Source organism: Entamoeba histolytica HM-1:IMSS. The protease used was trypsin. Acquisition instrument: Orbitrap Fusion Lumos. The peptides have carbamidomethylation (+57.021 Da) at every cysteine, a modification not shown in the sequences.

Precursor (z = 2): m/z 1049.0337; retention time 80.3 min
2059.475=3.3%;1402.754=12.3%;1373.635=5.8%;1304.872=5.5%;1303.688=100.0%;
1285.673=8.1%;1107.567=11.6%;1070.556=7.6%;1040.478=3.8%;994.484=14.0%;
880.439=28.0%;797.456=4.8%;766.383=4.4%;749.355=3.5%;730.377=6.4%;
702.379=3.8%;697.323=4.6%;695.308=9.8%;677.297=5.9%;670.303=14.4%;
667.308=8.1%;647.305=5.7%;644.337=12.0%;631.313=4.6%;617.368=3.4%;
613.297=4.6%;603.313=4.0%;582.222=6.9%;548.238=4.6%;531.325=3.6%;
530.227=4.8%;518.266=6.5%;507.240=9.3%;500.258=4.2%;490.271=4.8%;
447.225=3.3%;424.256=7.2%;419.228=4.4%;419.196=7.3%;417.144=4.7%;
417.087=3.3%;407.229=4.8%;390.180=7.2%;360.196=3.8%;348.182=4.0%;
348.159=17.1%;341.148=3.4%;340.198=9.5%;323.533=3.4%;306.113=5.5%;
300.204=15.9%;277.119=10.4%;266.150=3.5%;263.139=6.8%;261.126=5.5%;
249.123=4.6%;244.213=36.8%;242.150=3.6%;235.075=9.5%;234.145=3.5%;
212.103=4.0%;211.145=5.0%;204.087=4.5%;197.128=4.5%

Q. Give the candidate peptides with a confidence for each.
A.
  FEASM[+15.9949]LVPVLNPIYSADSK	99%

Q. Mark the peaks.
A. 197.13 (internal VP) | 211.15 (internal PI) | 212.10 (internal NP) | 234.15 (y2) | 235.08 (internal SM[+15.9949]) | 249.12 (a2) | 261.13 (internal M[+15.9949]L) | 277.12 (b2) | 306.11 (internal ASM[+15.9949]) | 348.16 (b3) | 360.20 (internal M[+15.9949]LV) | 419.20 (internal ASM[+15.9949]L) | 424.26 (internal PVLN) | 447.23 (internal SM[+15.9949]LV) | 507.24 (y5) | 582.22 (b5) | 631.31 (b6-CH4SO) | 647.31 (internal PIYSAD) | 667.31 (a6) | 670.30 (y6) | 677.30 (b6-H2O) | 695.31 (b6) | 730.38 (b7-CH4SO) | 880.44 (y8) | 994.48 (y9) | 1107.57 (y10) | 1285.67 (y12-H2O) | 1303.69 (y12) | 1402.75 (y13)

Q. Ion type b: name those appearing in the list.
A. b2, b3, b5 and b6.